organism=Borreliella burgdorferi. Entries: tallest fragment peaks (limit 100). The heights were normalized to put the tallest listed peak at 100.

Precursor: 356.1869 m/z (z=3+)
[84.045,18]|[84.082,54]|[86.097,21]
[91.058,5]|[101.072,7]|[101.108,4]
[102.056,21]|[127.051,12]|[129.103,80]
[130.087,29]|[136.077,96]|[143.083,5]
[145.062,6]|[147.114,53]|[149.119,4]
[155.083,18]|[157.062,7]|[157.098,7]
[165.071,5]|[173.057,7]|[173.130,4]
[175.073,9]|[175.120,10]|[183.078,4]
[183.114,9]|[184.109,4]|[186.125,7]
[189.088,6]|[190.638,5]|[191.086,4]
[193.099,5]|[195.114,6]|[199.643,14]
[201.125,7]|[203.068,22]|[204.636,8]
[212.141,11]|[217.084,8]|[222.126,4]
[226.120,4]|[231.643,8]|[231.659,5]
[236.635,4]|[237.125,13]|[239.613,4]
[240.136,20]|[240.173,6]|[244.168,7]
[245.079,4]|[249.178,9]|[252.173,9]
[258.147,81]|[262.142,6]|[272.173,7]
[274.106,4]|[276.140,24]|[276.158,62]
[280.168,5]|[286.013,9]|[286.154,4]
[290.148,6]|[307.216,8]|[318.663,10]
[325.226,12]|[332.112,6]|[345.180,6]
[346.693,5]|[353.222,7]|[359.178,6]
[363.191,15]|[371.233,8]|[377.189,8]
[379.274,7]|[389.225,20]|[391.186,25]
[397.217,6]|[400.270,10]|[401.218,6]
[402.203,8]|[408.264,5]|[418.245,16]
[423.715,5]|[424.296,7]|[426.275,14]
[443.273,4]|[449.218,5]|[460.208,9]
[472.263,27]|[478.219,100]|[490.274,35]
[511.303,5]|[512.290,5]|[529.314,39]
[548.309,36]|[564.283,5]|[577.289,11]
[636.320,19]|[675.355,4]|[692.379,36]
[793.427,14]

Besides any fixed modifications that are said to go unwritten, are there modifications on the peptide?
Yes, specifically oxidation on M1.

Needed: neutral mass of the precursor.
Applying (m/z − 1.00728) × 3 yields 1065.539 Da.

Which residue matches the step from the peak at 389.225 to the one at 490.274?
With a residue mass of 101.048, threonine (T) matches the gap of 101.049.

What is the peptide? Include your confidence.
#1 M(ox)KLTVSDEK - 0.99

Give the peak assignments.
y1	147.114
y2	276.158
y3	391.186
y4	478.219
y4++	239.613
y5	577.289
b2	276.140
b3	389.225
b3++	195.114
b4	490.274
y1-H2O	129.103
y1-NH3	130.087
y2-H2O	258.147
y4-H2O	460.208
b2-CH4SO	212.141
b3-CH4SO	325.226
b4-CH4SO	426.275
b4-H2O	472.263
b4-H2O++	236.635
b4-NH3++	237.125
int(SDE)	332.112
imm. E-H2O	84.045
imm. K-NH3	84.082
imm. L/I	86.097
imm. K	101.108
imm. E	102.056